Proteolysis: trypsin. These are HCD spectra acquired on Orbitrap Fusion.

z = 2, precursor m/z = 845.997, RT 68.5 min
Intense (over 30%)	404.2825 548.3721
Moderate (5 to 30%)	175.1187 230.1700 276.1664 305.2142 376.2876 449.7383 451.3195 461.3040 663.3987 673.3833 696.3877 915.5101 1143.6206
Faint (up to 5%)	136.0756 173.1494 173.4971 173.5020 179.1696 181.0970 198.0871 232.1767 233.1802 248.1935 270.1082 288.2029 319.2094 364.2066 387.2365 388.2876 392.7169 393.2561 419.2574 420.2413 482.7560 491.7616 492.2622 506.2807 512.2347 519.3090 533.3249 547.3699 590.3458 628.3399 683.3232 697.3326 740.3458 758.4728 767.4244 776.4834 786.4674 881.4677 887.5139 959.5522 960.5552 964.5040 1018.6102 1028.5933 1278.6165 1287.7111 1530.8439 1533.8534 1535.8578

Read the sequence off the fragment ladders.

The precursor ion at m/z 845.997 carries charge 2+, so its neutral mass is 1689.979 Da.

Stepping through the y ions from the C-terminus, beginning from water plus a proton (19.018):
y1 451.3195: +432.3017 = K(+304.21)
y2 548.3721: +97.0526 = P
y3 663.3987: +115.0266 = D
y4 776.4834: +113.0847 = L/I
y6 1018.6102: +242.1268 = a mass that would fit E + L/I
y? 1287.7111: +269.1009 = residues not identified by this step
Subtracting the last y ion from MH+: 403.28 = V with the terminal +304.21

With a proton (1.007) as the starting point, the b ladder from the N-terminus reads:
b1 404.2825: +403.2752 = V with the terminal +304.21
b2 461.3040: +57.0215 = G
b4 673.3833: +212.0793 = a mass that would fit D + P
b5 786.4674: +113.0841 = L/I
b6 915.5101: +129.0427 = E
b7 1028.5933: +113.0832 = L/I
b8 1143.6206: +115.0273 = D
Between the last b ion and the whole peptide (MH+ - H2O): 529.36 = a mass that would fit K(+304.21) + P

These steps get as far as (+304.21)-VG<gap 212.0793>LELDPK(+304.21), leaving the gaps open. Any L could be I.

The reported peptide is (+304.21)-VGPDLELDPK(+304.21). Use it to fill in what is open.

PD accounts for the 212.0793 gap (calc. 212.080).
The peptide's calculated mass is 1689.980 Da.

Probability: 0.99
Assigned peaks: 548.3721 = y2+; 404.2825 = b1+; 1143.6206 = b8+; 673.3833 = b4+; 305.2142 = cleaved tag; 376.2876 = a1+; 461.3040 = b2+; 451.3195 = y1+; 915.5101 = b6+; 663.3987 = y3+; 786.4674 = b5+; 1028.5933 = b7+; 1287.7111 = y9+; 776.4834 = y4+; 270.1082 = internal GPD; 1018.6102 = y6+; 887.5139 = y5-H2O+; 758.4728 = y4-H2O+; 683.3232 = internal PDLELD